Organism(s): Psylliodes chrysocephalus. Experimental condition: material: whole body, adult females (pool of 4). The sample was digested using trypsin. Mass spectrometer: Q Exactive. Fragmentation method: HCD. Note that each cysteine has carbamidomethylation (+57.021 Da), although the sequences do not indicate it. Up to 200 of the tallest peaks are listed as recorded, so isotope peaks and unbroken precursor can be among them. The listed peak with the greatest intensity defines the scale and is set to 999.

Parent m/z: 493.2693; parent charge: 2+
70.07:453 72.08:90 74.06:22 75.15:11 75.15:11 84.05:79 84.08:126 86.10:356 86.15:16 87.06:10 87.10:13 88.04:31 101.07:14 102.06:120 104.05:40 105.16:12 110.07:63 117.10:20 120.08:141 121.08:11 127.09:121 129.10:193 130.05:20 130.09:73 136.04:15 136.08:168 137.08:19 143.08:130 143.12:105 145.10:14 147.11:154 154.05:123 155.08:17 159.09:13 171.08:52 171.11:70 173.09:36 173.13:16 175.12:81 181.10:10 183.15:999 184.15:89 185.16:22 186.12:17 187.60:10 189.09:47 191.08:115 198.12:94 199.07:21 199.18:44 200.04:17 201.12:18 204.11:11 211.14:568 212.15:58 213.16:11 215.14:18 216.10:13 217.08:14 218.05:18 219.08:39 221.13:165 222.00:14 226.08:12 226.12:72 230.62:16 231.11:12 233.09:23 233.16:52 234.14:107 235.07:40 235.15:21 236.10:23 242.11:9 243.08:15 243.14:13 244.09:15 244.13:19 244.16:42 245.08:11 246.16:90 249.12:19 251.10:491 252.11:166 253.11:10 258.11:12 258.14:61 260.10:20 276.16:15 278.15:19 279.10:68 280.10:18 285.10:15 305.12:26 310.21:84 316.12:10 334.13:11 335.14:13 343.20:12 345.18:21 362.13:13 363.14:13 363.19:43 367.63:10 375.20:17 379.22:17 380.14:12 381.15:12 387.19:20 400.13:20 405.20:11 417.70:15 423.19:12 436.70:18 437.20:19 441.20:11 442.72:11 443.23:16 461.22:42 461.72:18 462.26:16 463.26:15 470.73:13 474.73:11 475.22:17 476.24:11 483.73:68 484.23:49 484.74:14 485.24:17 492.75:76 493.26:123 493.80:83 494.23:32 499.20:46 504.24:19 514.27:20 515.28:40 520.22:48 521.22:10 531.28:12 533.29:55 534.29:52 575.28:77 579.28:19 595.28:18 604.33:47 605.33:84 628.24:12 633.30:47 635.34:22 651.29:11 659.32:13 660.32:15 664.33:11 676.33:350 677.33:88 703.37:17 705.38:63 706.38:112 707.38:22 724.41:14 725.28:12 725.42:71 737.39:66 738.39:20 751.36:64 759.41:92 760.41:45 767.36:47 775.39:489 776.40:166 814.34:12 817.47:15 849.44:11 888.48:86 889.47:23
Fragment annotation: 175.12 [y1]; 246.16 [y2]; 375.20 [y3]; 504.24 [y4]; 575.28 [y5]; 676.33 [y6]; 775.39 [y7]; 888.48 [y8]; 211.14 [b2]; 310.21 [b3]; 183.15 [a2]; 145.10 [int(TA-28)]; 155.08 [int(TA-18)]; 173.09 [int(TA)]; 173.13 [int(VT-28)]; 185.16 [int(IV-28)]; 201.12 [int(VT)]; 213.16 [int(IV)]; 70.07 [Imm-P]; 72.08 [Imm-V]; 74.06 [Imm-T]; 84.05 [Imm-E-18]; 86.10 [Imm-L/I]; 102.06 [Imm-E]; 87.10 [Imm-L/I isotope]; 184.15 [a2 isotope]; 212.15 [b2 isotope]; 677.33 [y6 isotope]; 776.40 [y7 isotope]
Candidates:
* PIVTAEEAR (99%)
PTMs: none | Molecular formula: C42H72N12O15 | Calculated monoisotopic mass: 984.5240 Da | Precursor error: +0.0 ppm | Bond coverage: 8 of 8 | From protein: D-3-phosphoglycerate dehydrogenase (PSYICH_LOCUS5887, A0A9P0CTQ6) | Protein's organism: Psylliodes chrysocephalus | Peptide ends: one end was not made by the enzyme | Order not shown by the fragments: none